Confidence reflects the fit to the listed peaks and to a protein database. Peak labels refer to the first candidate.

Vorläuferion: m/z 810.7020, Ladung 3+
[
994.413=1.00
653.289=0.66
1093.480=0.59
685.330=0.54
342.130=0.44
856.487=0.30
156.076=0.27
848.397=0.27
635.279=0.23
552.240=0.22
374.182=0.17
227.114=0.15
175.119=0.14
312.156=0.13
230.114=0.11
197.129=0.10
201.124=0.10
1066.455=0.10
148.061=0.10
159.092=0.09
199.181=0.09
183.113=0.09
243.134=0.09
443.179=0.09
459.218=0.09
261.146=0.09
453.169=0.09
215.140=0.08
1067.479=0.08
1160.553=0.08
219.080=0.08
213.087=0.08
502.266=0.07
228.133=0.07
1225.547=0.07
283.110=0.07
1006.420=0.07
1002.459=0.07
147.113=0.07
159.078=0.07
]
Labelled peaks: {"y1 +H": 156.076, "y2 +A": 227.114, "y3 +F": 374.182, "y6 +PDV": 685.330, "y7 +Y": 848.397, "y9 +AM[Oxidation]": 1066.455, "b4": 453.169, "b5 +V": 552.240, "b6 +T": 653.289, "b9 +PED": 994.413, "b10 +V": 1093.480, "b6-18": 635.279, "internal SA": 159.078, "internal VT-18": 183.113, "internal VT": 201.124, "internal PD": 213.087, "internal AM[Oxidation]": 219.080, "internal SAA": 230.114, "internal PDV": 312.156, "internal PED": 342.130, "internal TPED": 443.179}
Ranked matches: {"HGEEVTPEDVLSAAM[Oxidation]YPDVFAH": "confident"}
Elemental formula: C107H156N26O37S | Monoisotopic mass: 2429.0845 Da | Intensity explained: 75% | Backbone bonds with an ion: 11 of 21 | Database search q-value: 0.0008 | Measured neutral mass: 2429.084 Da | Stretches of unproven order: H1-E4, P7-D9, L11-A13, A14-M15, P17-V19

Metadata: The sample comes from Homo sapiens. The study tests a T2A self-cleaving peptide and a non-cleavable mutant as matched controls for TurboID proximity labeling, so that the protein of interest is present in both experimental and control setups. It is applied to find interactors of the glucocorticoid receptor and the SARS-CoV-2 nucleocapsid and NSP7 proteins in doxycycline-inducible human cells. Sample conditions: material: cells; extract: streptavidin pull-down of biotinylated proteins. Protease used: trypsin. Instrument: Q Exactive HF. These are deconvoluted peaks, so an ion of higher charge, the precursor included, can appear at its 1+ m/z.